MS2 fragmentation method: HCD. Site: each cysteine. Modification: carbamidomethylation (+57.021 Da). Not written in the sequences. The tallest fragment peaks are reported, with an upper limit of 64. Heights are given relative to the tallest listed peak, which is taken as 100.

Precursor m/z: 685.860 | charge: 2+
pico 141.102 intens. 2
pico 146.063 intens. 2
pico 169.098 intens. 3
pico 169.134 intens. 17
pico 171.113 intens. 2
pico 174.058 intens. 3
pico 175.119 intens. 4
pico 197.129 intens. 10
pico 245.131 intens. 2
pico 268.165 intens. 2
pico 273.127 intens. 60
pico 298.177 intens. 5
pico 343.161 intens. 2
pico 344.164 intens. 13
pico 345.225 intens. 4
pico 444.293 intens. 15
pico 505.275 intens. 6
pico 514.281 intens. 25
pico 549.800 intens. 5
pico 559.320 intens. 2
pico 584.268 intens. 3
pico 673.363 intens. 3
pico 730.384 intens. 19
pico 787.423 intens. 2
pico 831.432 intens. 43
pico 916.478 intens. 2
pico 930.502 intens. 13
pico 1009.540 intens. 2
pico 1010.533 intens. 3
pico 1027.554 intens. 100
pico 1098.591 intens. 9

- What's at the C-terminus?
  R, arginine.

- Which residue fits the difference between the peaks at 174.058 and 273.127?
  Gap of 99.069 observed, consistent with residue mass 99.068 for valine (V).

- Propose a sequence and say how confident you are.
    [+42.0106]-MVAPVTGNDVGIR, 99%

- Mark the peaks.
  y10 1027.554
b2 273.127
y8 831.432
y10++ 514.281
y7 730.384
PV-CO internal 169.134
y4 444.293
b3 344.164
y9 930.502
PV internal 197.129
y11 1098.591
y10-H2O++ 505.275
y11++ 549.800
PVT internal 298.177
y3 345.225
y1 175.119
b1 174.058
y10-NH3 1010.533
y6 673.363
AP internal 169.098
PVTGND internal 584.268
VAP internal 268.165
a2 245.131
a1 146.063
AP-CO internal 141.102
VA internal 171.113
y10-H2O 1009.540
y5 559.320